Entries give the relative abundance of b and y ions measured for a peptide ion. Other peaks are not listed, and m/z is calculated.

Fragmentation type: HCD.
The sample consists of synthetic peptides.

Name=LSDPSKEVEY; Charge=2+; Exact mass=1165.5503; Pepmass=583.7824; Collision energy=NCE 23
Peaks
182.081:84 [y(1)]
201.123:36 [b(2)]
311.124:19 [y(2)]
316.150:40 [b(3)]
379.190:2 [b(7)++]
410.192:3 [y(3)]
413.203:2 [b(4)]
426.211:20 [y(7)++]
428.724:6 [b(8)++]
483.724:32 [y(8)++]
493.245:41 [b(9)++]
500.235:3 [b(5)]
527.240:3 [y(9)++]
539.235:2 [y(4)]
628.330:2 [b(6)]
667.330:2 [y(5)]
754.362:8 [y(6)]
757.373:9 [b(7)]
851.415:93 [y(7)]
856.441:70 [b(8)]
966.441:61 [y(8)]
985.484:100 [b(9)]
1053.474:28 [y(9)]

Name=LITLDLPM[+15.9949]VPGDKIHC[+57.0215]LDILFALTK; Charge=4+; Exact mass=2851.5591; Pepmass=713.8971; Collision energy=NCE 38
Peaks
147.113:33 [y(1)]
227.175:82 [b(2)]
248.160:62 [y(2)]
328.223:18 [b(3)]
361.245:35 [y(3)]
432.282:40 [y(4)]
444.244:6 [y(11)+++]
556.334:12 [b(5)]
579.350:32 [y(5)]
665.863:18 [y(11)++]
669.418:7 [b(6)]
692.434:15 [y(6)]
722.405:17 [y(12)++]
728.723:9 [y(19)+++]
805.518:17 [y(7)]
831.448:6 [b(22)+++]
872.477:30 [y(15)++]
910.476:12 [b(16)++]
920.545:18 [y(8)]
921.003:100 [y(16)++]
970.537:27 [y(17)++]
1033.629:16 [y(9)]
1044.055:26 [y(18)++]
1092.581:14 [y(19)++]
1137.615:64 [b(20)++]
1193.660:22 [y(10)]
1206.637:9 [y(21)++]
1330.719:32 [y(11)]

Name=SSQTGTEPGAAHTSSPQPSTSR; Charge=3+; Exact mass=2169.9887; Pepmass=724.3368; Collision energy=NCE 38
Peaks
175.071:17 [b(2)]
175.119:11 [y(1)]
262.151:5 [y(2)]
274.145:3 [y(5)++]
303.130:9 [b(3)]
363.199:5 [y(3)]
386.701:3 [y(7)++]
404.178:11 [b(4)]
450.231:6 [y(4)]
461.199:1 [b(5)]
547.283:69 [y(5)]
562.247:1 [b(6)]
592.786:21 [y(11)++]
628.305:7 [y(12)++]
663.823:3 [y(13)++]
675.342:7 [y(6)]
692.334:10 [y(14)++]
740.861:100 [y(15)++]
772.395:63 [y(7)]
805.382:5 [y(16)++]
855.906:4 [y(17)++]
859.427:28 [y(8)]
884.416:12 [y(18)++]
934.940:10 [y(19)++]
946.459:56 [y(9)]
1047.506:65 [y(10)]
1184.565:33 [y(11)]
1255.603:15 [y(12)]
1326.640:3 [y(13)]
1383.661:8 [y(14)]
1480.714:18 [y(15)]

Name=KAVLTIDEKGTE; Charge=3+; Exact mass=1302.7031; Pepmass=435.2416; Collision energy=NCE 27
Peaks
148.060:15 [y(1)]
200.139:2 [b(2)]
249.108:1 [y(2)]
257.173:2 [b(5)++]
299.208:13 [b(3)]
306.130:1 [y(3)]
339.651:4 [y(6)++]
396.193:6 [y(7)++]
412.292:37 [b(4)]
434.225:23 [y(4)]
446.717:1 [y(8)++]
513.340:85 [b(5)]
563.267:24 [y(5)]
578.832:2 [b(11)++]
626.424:6 [b(6)]
678.294:100 [y(6)]
741.451:3 [b(7)]
791.378:12 [y(7)]
870.493:1 [b(8)]
892.426:1 [y(8)]

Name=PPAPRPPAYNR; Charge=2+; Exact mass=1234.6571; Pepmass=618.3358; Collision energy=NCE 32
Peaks
175.119:100 [y(1)]
195.113:14 [b(2)]
266.150:22 [b(3)]
289.162:9 [y(2)]
359.188:19 [y(6)++]
452.225:5 [y(3)]
485.764:25 [y(8)++]
519.304:22 [b(5)]
521.283:16 [y(9)++]
569.809:40 [y(10)++]
620.315:6 [y(5)]
717.368:60 [y(6)]
1061.553:35 [b(10)]

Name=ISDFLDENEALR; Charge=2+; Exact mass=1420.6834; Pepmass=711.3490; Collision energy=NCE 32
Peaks
175.119:10 [y(1)]
201.123:14 [b(2)]
288.203:4 [y(2)]
316.150:30 [b(3)]
359.240:11 [y(3)]
463.219:15 [b(4)]
480.243:1 [y(8)++]
488.283:5 [y(4)]
553.777:2 [y(9)++]
576.303:2 [b(5)]
602.326:19 [y(5)]
654.807:1 [y(11)++]
691.330:1 [b(6)]
731.368:33 [y(6)]
846.395:100 [y(7)]
959.479:61 [y(8)]
1106.548:28 [y(9)]
1221.575:31 [y(10)]
1308.607:31 [y(11)]

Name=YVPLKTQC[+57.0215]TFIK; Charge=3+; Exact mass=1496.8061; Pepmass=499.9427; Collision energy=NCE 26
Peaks
147.113:4 [y(1)]
260.197:2 [y(2)]
263.139:11 [b(2)]
407.265:1 [y(3)]
508.313:1 [y(4)]
513.276:14 [y(8)++]
569.818:7 [y(9)++]
618.344:100 [y(10)++]
667.879:2 [y(11)++]
796.402:2 [y(6)]
897.450:11 [y(7)]
1025.545:7 [y(8)]
1138.629:1 [y(9)]

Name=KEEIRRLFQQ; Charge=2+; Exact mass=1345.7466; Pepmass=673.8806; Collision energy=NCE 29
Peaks
147.076:46 [y(1)]
258.145:5 [b(2)]
275.135:8 [y(2)]
387.187:8 [b(3)]
406.741:7 [b(6)++]
422.203:5 [y(3)]
463.283:5 [b(7)++]
480.791:75 [y(7)++]
500.271:2 [b(4)]
536.817:23 [b(8)++]
545.312:100 [y(8)++]
600.846:63 [b(9)++]
656.373:27 [b(5)]
691.389:13 [y(5)]
812.474:5 [b(6)]
960.574:3 [y(7)]

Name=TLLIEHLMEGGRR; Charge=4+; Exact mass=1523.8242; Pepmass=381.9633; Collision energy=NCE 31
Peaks
130.085:10 [y(3)+++]
175.119:34 [y(1)]
215.139:18 [b(2)]
223.135:12 [y(4)++]
287.656:3 [y(5)++]
319.168:22 [y(8)+++]
353.177:13 [y(6)++]
362.182:5 [y(9)+++]
399.877:11 [y(10)+++]
409.719:19 [y(7)++]
437.571:6 [y(11)+++]
445.263:5 [y(4)]
478.248:54 [y(8)++]
542.769:100 [y(9)++]
574.306:6 [y(5)]
599.311:39 [y(10)++]
655.854:4 [y(11)++]
705.346:6 [y(6)]
818.430:6 [y(7)]

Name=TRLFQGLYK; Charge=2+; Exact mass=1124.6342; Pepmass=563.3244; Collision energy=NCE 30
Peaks
147.113:64 [y(1)]
258.156:6 [b(2)]
310.176:66 [y(2)]
323.687:1 [b(5)++]
352.198:9 [b(6)++]
371.240:2 [b(3)]
408.740:5 [b(7)++]
423.260:4 [y(3)]
480.282:10 [y(4)]
518.309:6 [b(4)]
608.340:2 [y(5)]
646.367:12 [b(5)]
703.389:46 [b(6)]
755.409:6 [y(6)]
816.473:100 [b(7)]
868.493:11 [y(7)]
979.536:58 [b(8)]

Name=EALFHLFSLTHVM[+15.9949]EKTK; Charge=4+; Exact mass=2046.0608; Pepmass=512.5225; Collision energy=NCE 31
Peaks
147.113:40 [y(1)]
201.087:4 [b(2)]
248.160:20 [y(2)]
376.255:7 [y(3)]
444.734:22 [y(7)++]
495.258:44 [y(8)++]
529.617:100 [y(13)+++]
551.800:16 [y(9)++]
578.640:72 [y(14)+++]
595.316:83 [y(10)++]
616.334:27 [y(15)+++]
668.850:59 [y(11)++]
711.382:5 [b(6)]
725.392:89 [y(12)++]
751.402:24 [y(6)]
793.922:18 [y(13)++]
888.461:16 [y(7)]
989.508:8 [y(8)]

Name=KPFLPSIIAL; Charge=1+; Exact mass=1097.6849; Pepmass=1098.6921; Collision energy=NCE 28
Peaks
226.155:10 [b(2)]
373.223:5 [b(3)]
486.307:98 [b(4)]
583.360:8 [b(5)]
613.392:52 [y(6)]
670.392:14 [b(6)]
726.476:19 [y(7)]
783.476:96 [b(7)]
873.544:8 [y(8)]
896.560:100 [b(8)]
967.598:74 [b(9)]
970.597:11 [y(9)]

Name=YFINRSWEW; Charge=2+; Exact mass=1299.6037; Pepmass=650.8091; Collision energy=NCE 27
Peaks
205.097:46 [y(1)]
311.139:46 [b(2)]
334.140:7 [y(2)]
424.223:2 [b(3)]
484.243:3 [b(7)++]
495.743:3 [y(7)++]
520.219:3 [y(3)]
548.764:7 [b(8)++]
694.367:9 [b(5)]
763.352:6 [y(5)]
781.399:9 [b(6)]
877.395:44 [y(6)]
967.478:39 [b(7)]
990.479:100 [y(7)]
1096.521:77 [b(8)]
1137.548:19 [y(8)]